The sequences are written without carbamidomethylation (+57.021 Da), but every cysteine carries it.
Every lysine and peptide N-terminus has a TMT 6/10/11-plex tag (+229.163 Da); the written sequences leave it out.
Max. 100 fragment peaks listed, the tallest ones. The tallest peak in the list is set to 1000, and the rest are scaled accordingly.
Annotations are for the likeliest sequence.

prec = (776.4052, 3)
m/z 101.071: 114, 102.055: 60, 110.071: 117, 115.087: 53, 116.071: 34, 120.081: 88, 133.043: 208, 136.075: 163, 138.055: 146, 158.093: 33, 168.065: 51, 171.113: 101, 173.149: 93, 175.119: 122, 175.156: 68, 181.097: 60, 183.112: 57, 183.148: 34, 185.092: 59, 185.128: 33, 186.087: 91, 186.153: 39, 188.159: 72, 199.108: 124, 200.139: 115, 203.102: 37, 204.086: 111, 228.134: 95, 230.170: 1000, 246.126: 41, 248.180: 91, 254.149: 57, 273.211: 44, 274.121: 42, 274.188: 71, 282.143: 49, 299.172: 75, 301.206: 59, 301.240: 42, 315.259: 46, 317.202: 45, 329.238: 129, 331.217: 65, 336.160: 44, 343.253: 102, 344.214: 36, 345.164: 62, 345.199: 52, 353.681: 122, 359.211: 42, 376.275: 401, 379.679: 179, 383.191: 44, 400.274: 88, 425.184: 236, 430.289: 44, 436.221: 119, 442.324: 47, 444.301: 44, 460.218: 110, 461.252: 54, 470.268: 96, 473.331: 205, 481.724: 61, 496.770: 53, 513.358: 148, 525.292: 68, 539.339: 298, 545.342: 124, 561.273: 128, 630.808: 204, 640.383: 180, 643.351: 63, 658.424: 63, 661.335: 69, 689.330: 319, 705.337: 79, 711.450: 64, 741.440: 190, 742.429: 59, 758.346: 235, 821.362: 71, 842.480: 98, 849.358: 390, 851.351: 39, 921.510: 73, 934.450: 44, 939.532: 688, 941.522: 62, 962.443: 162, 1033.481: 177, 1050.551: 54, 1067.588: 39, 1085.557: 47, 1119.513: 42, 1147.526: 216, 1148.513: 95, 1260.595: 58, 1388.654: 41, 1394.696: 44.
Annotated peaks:
- 376.275: y1 +K
- 539.339: y2 +Y
- 640.383: y3 +T
- 741.440: y4 +T
- 842.480: y5 +T
- 939.532: y6 +P
- 470.268: y6²⁺
- 1067.588: y7 +Q
- 345.199: b1 +D
- 460.218: b2 +D
- 561.273: b3 +T
- 689.330: b4 +Q
- 849.358: b5 +C
- 962.443: b6 +L
- 1033.481: b7 +A
- 1147.526: b8 +N
- 1260.595: b9 +L
- 1388.654: b10 +Q
- 921.510: y6-H2O
- 1050.551: y7-NH3
- 525.292: y7-H2O²⁺
- 317.202: a1
- 661.335: a4
- 821.362: a5
- 934.450: a6
- 299.172: int(LAN)
- 101.071: imm(Q)
- 133.043: imm(C(cam))
- 136.075: imm(Y)
- 230.170: whole tag
Sequence: DDTQCLANLQPTTTYK (prob. 0.99)
Mods: only the fixed ones; Formula: C94[13C]8H165N23[15N]2O34S; Monoisotopic mass: 2326.1881 Da; Matched intensity: 50%; Cleavages seen: 15 of 15; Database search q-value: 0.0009

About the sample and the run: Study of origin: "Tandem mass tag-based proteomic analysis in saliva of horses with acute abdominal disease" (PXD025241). Sampled organism(s): Equus caballus. Experimental condition: material: saliva; mixed conditions: acute abdominal disease and healthy horses with pooled internal standard. Proteins were proteolysed with trypsin. The measurements were made on Q Exactive Plus.